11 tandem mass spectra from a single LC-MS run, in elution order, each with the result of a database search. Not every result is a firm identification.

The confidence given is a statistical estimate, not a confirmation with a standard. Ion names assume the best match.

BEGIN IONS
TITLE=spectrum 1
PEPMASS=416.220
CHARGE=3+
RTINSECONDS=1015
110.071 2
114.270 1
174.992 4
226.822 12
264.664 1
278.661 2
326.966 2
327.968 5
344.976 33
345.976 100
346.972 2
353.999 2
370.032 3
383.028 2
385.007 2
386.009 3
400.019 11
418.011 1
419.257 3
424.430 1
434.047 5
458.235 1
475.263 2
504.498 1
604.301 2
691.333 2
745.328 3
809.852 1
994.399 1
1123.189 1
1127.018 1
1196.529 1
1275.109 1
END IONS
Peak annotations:
m/z 475.263: y4
m/z 604.301: y5 +E
m/z 691.333: y6 +S
m/z 419.257: b1 +[TMTpro]-N
m/z 278.661: b2 2+ +H
m/z 458.235: y4-NH3
m/z 110.071: immonium H
Putative peptide: [TMTpro]-NHSENVSR (confidence 90%)
Molecular formula: C44[13C]7H84N16[15N]2O18
Precursor neutral mass: 1245.638 Da

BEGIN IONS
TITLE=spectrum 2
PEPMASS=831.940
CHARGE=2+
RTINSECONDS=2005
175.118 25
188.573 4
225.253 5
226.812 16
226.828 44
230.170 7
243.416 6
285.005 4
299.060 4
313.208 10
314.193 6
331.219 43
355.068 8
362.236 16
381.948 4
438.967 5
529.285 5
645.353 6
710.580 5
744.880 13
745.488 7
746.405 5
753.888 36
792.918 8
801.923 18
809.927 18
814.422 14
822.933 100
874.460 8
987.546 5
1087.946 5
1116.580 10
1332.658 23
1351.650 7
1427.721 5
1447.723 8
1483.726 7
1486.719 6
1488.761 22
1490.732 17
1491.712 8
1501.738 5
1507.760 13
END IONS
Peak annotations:
m/z 175.118: y1 +R
m/z 331.219: y2 +R
m/z 362.236: b1 +[TMTpro]-G
m/z 645.353: b4 +PGE
m/z 746.405: b5 +T
m/z 874.460: b6 +Q
m/z 987.546: b7 +L
m/z 1116.580: b8 +E
m/z 1332.658: b10 +TD
m/z 1488.761: b11 +R
m/z 744.880: b11 2+
m/z 313.208: y2-H2O
m/z 314.193: y2-NH3
m/z 529.285: y4-H2O
m/z 822.933: parent-H2O 2+
Putative peptide: [TMTpro]-GPGETQLETDRR (confidence 99%)
Molecular formula: C62[13C]7H116N20[15N]2O25
Precursor neutral mass: 1661.865 Da

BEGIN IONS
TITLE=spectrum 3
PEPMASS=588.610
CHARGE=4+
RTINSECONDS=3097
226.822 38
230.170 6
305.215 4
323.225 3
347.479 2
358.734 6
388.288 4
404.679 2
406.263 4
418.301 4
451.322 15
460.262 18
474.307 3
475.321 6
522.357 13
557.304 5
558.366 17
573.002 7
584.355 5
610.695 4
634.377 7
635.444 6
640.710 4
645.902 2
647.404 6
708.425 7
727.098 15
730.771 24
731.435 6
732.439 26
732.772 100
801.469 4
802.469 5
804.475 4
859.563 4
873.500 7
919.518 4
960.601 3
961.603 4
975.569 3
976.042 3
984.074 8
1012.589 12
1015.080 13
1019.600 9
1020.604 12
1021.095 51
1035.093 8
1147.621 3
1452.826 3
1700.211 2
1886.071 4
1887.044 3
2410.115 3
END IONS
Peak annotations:
m/z 451.322: y1 +K[TMTpro]
m/z 522.357: y2 +A
m/z 635.444: y3 +L
m/z 418.301: b1 +[TMTpro]-L
m/z 919.518: b5
m/z 460.262: b5 2+
m/z 1147.621: b7 +VE
m/z 573.002: b9 3+ +K[TMTpro]H
m/z 610.695: b10 3+ +L
m/z 634.377: b11 3+ +A
m/z 584.355: parent-NH3 4+
m/z 305.215: intact tag
Putative peptide: [TMTpro]-LTREDVEK[TMTpro]HLAK[TMTpro] (confidence 65%) / [TMTpro]-ITREDVEK[TMTpro]HLAK[TMTpro] (confidence 35%)
Precursor neutral mass: 2350.411 Da

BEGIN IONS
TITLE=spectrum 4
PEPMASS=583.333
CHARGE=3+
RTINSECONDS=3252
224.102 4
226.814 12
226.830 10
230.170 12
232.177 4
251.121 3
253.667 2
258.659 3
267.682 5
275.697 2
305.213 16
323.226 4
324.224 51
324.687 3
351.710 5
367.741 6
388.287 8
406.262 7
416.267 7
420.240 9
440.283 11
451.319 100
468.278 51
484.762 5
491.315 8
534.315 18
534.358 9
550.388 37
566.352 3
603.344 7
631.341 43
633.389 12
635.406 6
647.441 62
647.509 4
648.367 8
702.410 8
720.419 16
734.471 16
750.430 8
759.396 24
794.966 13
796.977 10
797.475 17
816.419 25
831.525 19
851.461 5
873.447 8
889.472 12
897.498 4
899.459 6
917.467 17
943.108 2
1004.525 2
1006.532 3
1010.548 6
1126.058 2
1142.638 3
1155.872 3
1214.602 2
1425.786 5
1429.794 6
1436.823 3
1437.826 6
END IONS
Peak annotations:
m/z 451.319: y1 +K[TMTpro]
m/z 550.388: y2 +V
m/z 275.697: y2 2+
m/z 647.441: y3 +P
m/z 324.224: y3 2+
m/z 734.471: y4 +S
m/z 367.741: y4 2+
m/z 831.525: y5 +P
m/z 416.267: y5 2+
m/z 468.278: b1 +[TMTpro]-Y
m/z 631.341: b2 +Y
m/z 759.396: b3 +Q
m/z 816.419: b4 +G
m/z 917.467: b5 +T
m/z 899.459: b5-H2O
m/z 440.283: a1
m/z 603.344: a2
m/z 889.472: a5
m/z 305.213: intact tag
Putative peptide: [TMTpro]-YYQGTPSPVK[TMTpro] (confidence 99%)
Molecular formula: C69[13C]14H128N14[15N]4O22
Precursor neutral mass: 1746.977 Da

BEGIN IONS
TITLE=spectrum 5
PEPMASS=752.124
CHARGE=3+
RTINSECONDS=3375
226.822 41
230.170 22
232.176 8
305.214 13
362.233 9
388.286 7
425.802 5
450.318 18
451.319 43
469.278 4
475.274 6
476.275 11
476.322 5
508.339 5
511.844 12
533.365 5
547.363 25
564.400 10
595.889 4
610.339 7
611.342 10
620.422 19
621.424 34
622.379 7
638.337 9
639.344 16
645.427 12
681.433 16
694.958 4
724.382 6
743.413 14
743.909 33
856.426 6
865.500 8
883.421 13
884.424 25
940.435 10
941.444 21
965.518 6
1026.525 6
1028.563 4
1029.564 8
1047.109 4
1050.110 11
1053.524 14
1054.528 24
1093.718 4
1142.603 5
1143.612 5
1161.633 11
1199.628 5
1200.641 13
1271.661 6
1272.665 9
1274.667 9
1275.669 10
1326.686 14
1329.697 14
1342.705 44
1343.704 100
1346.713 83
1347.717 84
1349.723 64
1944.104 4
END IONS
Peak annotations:
m/z 451.319: y1 +K[TMTpro]
m/z 508.339: y2 +G
m/z 622.379: y3 +N
m/z 965.518: y6 +VDE
m/z 1161.633: y8 +PV
m/z 425.802: b2 2+ +[TMTpro]-K[TMTpro]I
m/z 476.322: b3 2+ +T
m/z 511.844: b4 2+ +A
m/z 1093.718: b5 +A
m/z 547.363: b5 2+
m/z 595.889: b6 2+ +P
m/z 645.427: b7 2+ +V
m/z 694.958: b8 2+ +V
m/z 865.500: b11-NH3 2+
m/z 305.214: intact tag
Putative peptide: [TMTpro]-K[TMTpro]ITAAPVVDENGK[TMTpro] (confidence 90%)
Molecular formula: C82[13C]21H175N19[15N]6O29
Precursor neutral mass: 2253.350 Da
Probable second peptide in the scan: [TMTpro]-GNYNMGLK[TMTpro] (2+), giving b2 476.275, y2 564.400, y3 621.424, b3 639.344, b5 884.424, b6 941.444, y6 1029.564, b7 1054.528, y7 1143.612

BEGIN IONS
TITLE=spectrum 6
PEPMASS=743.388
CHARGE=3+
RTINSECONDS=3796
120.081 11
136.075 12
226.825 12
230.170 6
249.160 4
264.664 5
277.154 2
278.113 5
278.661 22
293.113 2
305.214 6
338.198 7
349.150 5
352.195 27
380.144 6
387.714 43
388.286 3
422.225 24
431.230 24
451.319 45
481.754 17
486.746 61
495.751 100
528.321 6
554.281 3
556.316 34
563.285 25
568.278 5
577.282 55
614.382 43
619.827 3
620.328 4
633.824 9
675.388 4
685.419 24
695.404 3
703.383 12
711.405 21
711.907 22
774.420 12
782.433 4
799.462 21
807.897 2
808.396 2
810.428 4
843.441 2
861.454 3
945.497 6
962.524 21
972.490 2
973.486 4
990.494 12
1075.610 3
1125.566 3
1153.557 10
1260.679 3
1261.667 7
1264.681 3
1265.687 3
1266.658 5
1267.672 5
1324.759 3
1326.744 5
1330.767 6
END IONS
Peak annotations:
m/z 451.319: y1 +K[TMTpro]
m/z 614.382: y2 +Y
m/z 685.419: y3 +A
m/z 799.462: y4 +N
m/z 962.524: y5 +Y
m/z 1075.610: y6 +I
m/z 556.316: b2 +[TMTpro]-NH
m/z 278.661: b2 2+
m/z 703.383: b3 +F
m/z 352.195: b3 2+
m/z 774.420: b4 +A
m/z 387.714: b4 2+
m/z 861.454: b5 +S
m/z 431.230: b5 2+
m/z 990.494: b6 +E
m/z 495.751: b6 2+
m/z 1153.557: b7 +Y
m/z 577.282: b7 2+
m/z 633.824: b8 2+ +I
m/z 807.897: b11 2+ +YNA
m/z 782.433: y4-NH3
m/z 945.497: y5-NH3
m/z 843.441: b5-H2O
m/z 422.225: b5-H2O 2+
m/z 972.490: b6-H2O
m/z 486.746: b6-H2O 2+
m/z 568.278: b7-H2O 2+
m/z 528.321: a2
m/z 675.388: a3
m/z 1125.566: a7
m/z 249.160: internal YI-CO
m/z 277.154: internal YI
m/z 278.113: internal YN
m/z 293.113: internal EY
m/z 349.150: internal YNA
m/z 380.144: internal SEY
m/z 120.081: immonium F
m/z 136.075: immonium Y
m/z 305.214: intact tag
m/z 808.396: b11 2+ isotope
Putative peptide: [TMTpro]-NHFASEYIYNAYK[TMTpro] (confidence 90%)
Molecular formula: C92[13C]14H152N20[15N]4O28
Precursor neutral mass: 2227.142 Da

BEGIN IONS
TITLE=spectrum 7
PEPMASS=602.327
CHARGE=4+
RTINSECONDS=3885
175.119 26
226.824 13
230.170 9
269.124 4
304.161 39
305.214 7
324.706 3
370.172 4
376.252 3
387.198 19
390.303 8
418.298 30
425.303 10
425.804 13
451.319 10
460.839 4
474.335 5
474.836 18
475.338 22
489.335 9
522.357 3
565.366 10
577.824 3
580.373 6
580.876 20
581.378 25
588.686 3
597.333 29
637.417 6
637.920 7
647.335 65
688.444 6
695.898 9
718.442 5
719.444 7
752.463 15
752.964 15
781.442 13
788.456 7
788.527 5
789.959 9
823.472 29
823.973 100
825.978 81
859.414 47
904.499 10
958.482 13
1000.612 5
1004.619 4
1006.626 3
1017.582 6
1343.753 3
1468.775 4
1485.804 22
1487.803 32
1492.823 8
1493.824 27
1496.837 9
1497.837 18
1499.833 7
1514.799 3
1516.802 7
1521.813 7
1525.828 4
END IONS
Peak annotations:
m/z 175.119: y1 +R
m/z 387.198: y3 +PD
m/z 597.333: y5 +PI
m/z 904.499: y8 +GLH
m/z 1017.582: y9 +I
m/z 577.824: y10 2+ +H
m/z 418.298: b1 +[TMTpro]-I
m/z 565.366: b2 +F
m/z 781.442: b4 +TD
m/z 370.172: y3-NH3
m/z 390.303: a1
m/z 305.214: intact tag
Putative peptide: [TMTpro]-IFTDANGTQHIGLHPIPDR (confidence 99%)
Molecular formula: C101[13C]7H169N29[15N]2O31
Precursor neutral mass: 2405.279 Da

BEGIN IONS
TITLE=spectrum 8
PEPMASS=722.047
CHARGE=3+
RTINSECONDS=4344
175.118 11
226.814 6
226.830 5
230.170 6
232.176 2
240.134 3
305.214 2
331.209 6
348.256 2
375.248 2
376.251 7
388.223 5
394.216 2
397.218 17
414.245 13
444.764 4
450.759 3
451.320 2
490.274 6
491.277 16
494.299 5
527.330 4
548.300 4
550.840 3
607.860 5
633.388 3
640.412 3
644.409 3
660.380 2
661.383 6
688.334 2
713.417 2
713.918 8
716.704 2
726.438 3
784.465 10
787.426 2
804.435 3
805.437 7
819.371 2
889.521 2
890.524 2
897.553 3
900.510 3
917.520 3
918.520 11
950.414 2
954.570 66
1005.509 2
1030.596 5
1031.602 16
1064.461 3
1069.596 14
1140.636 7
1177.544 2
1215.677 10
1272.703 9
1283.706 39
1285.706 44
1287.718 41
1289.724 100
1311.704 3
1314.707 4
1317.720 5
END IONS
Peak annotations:
m/z 175.118: y1 +R
m/z 331.209: y3 +GV
m/z 688.334: y6 +NQD
m/z 819.371: y7 +M
m/z 950.414: y8 +M
m/z 1064.461: y9 +N
m/z 1177.544: y10 +L
m/z 388.223: b5 2+
m/z 444.764: b6 2+ +I
m/z 494.299: b7 2+ +V
m/z 550.840: b8 2+ +L
m/z 607.860: b9 2+ +N
m/z 305.214: intact tag
Putative peptide: [TMTpro]-RGAGEIVLNMMNQDGVR (confidence 90%)
Molecular formula: C83[13C]7H155N27[15N]2O28S2
Precursor neutral mass: 2163.119 Da
Probable second peptide in the scan: [TMTpro]-ADGIGSLLPAAR (2+), giving y4 414.245, b2 491.277, y5 527.330, b3 548.300, y6 640.412, b4 661.383, y8 784.465, b6 805.437, y9 897.553, b7 918.520, y10 954.570, b8 1031.602, y11 1069.596

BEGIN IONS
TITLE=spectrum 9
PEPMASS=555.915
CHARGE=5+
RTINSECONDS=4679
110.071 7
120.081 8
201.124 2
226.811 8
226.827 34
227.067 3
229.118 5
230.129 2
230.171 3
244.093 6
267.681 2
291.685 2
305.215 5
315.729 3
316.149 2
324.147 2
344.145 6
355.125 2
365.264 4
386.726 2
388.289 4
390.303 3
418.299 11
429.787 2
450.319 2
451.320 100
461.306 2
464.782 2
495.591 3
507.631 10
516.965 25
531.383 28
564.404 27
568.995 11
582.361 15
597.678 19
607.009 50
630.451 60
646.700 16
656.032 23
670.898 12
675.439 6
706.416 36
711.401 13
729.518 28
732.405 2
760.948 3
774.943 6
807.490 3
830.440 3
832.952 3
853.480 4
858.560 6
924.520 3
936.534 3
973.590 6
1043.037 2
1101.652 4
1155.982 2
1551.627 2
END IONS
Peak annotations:
m/z 451.320: y1 +K[TMTpro]
m/z 582.361: y2 +M
m/z 291.685: y2 2+
m/z 711.401: y3 +E
m/z 418.299: b1 +[TMTpro]-L
m/z 464.782: b6 2+
m/z 670.898: b10 2+
m/z 706.416: b11 2+ +A
m/z 774.943: b12 2+ +H
m/z 516.965: b12 3+
m/z 568.995: b14 3+ +VG
m/z 607.009: b15 3+ +N
m/z 656.032: b16 3+ +F
m/z 390.303: a1
m/z 201.124: internal VE-CO
m/z 229.118: internal VE
m/z 110.071: immonium H
m/z 120.081: immonium F
m/z 305.215: intact tag
Putative peptide: [TMTpro]-LRPGAELLEGAHVGNFVEMK[TMTpro] (confidence 99%)
Molecular formula: C112[13C]14H205N29[15N]4O34S
Precursor neutral mass: 2774.539 Da
Probable second peptide in the scan: [TMTpro]-ILVVEDQIK[TMTpro] (3+), giving b2 531.383, y2 564.404, b3 630.451, b4 729.518, y4 807.490, b5 858.560, y5 936.534, b6 973.590, b7 1101.652

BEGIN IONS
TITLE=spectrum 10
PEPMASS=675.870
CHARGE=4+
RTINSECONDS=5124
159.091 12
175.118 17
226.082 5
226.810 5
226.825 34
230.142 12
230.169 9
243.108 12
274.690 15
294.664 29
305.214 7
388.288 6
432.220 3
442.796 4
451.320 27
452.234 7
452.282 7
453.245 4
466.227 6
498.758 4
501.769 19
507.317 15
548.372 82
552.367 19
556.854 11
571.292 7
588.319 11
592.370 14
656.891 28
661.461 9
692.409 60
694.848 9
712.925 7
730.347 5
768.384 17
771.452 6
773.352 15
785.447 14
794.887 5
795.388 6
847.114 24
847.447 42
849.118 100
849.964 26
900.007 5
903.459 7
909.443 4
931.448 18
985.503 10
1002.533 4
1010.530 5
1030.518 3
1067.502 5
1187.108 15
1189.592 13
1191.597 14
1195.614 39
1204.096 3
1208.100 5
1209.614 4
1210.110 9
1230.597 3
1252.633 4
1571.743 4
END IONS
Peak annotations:
m/z 175.118: y1 +R
m/z 230.142: y3 2+ +QR
m/z 588.319: y4 +E
m/z 294.664: y4 2+
m/z 903.459: y7 +LSD
m/z 452.234: y7 2+
m/z 1002.533: y8 +V
m/z 501.769: y8 2+
m/z 694.848: y11 2+ +AWE
m/z 794.887: y13 2+ +AE
m/z 452.282: b1 +[TMTpro]-F
m/z 442.796: b2 2+ +K[TMTpro]
m/z 507.317: b3 2+ +E
m/z 556.854: b4 2+ +V
m/z 592.370: b5 2+ +A
m/z 656.891: b6 2+ +E
m/z 692.409: b7 2+ +A
m/z 785.447: b8 2+ +W
m/z 849.964: b9 2+ +E
m/z 571.292: y4-NH3
m/z 773.352: y6-NH3
m/z 985.503: y8-NH3
m/z 1571.743: y13-NH3
m/z 159.091: immonium W
m/z 305.214: intact tag
m/z 795.388: y13 2+ isotope
Putative peptide: [TMTpro]-FK[TMTpro]EVAEAWEVLSDEQRR (confidence 99%)
Molecular formula: C108[13C]14H192N28[15N]4O36
Precursor neutral mass: 2699.451 Da

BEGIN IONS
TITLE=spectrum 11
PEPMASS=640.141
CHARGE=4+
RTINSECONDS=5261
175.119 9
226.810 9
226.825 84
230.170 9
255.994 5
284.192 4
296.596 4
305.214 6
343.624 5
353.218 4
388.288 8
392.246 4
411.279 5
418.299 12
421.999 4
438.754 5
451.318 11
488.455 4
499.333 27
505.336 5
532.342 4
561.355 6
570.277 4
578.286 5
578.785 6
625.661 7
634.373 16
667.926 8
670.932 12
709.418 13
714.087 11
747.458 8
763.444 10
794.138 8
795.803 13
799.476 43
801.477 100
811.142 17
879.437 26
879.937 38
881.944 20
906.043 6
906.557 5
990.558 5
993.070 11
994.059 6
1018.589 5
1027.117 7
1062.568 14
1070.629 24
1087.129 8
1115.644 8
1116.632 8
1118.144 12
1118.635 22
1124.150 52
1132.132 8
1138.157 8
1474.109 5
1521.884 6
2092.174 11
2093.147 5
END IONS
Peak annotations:
m/z 451.318: y1 +K[TMTpro]
m/z 411.279: y4 2+ +LTR
m/z 499.333: y7 3+ +LEK[TMTpro]
m/z 561.355: y9 3+ +AD
m/z 906.043: y10 2+ +E
m/z 1027.117: y12 2+ +EI
m/z 1070.629: y13 2+ +S
m/z 714.087: y13 3+
m/z 418.299: b1 +[TMTpro]-I
m/z 505.336: b2 +S
m/z 634.373: b3 +E
m/z 747.458: b4 +I
m/z 1062.568: b7 +EAD
m/z 1018.589: y12-NH3 2+
m/z 305.214: intact tag
Putative peptide: [TMTpro]-ISEIEADLEK[TMTpro]LTRK[TMTpro] (confidence 99%)
Molecular formula: C95[13C]21H200N22[15N]6O34
Precursor neutral mass: 2556.535 Da

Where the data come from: The protease used was trypsin. Instrument of acquisition: Orbitrap Fusion Lumos.